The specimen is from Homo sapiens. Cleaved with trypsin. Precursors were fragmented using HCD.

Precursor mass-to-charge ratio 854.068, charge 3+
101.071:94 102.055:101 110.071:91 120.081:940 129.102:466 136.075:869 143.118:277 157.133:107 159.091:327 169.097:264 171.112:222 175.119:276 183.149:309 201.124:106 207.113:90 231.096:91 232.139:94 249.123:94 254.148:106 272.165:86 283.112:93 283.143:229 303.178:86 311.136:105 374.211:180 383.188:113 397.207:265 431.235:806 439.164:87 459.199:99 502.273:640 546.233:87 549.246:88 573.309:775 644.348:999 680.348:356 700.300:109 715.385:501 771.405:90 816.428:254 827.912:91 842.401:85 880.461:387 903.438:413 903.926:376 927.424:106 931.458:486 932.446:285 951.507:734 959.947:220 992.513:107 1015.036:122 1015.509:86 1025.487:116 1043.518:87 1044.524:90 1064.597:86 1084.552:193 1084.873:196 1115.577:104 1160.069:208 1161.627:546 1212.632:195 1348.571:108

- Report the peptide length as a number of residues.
  27 residues in total.

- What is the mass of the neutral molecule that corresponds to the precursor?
  Multiplying (m/z − 1.00728) by 3 gives a neutral mass of 2559.182 Da.

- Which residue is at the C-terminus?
  Arginine, R.

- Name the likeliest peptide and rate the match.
  GGSGFASYFC(cam)LNSPALDTAAAAGAAGR
Est. probability: 99%

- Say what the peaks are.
  y1 +R = 175.119; y2 +G = 232.139; y3 +A = 303.178; y4 +A = 374.211; y5 +G = 431.235; y6 +A = 502.273; y7 +A = 573.309; y8 +A = 644.348; y9 +A = 715.385; y10 +T = 816.428; y11 +D = 931.458; y13 +AL = 1115.577; y14 +P = 1212.632; b13 = 1348.571; b6-H2O = 459.199; b7-H2O = 546.233; internal-PA = 169.097; internal-YF-CO = 283.143; internal-YF = 311.136; internal-PALD = 397.207; imm(F) = 120.081; imm(Y) = 136.075

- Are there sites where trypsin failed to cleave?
  The peptide contains none.

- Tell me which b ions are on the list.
  b13.

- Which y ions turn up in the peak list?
  y1, y2, y3, y4, y5, y6, y7, y8, y9, y10, y11, y13 and y14.

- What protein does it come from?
  Terminal nucleotidyltransferase 4A (TENT4A, Q5XG87), residues 33 to 59.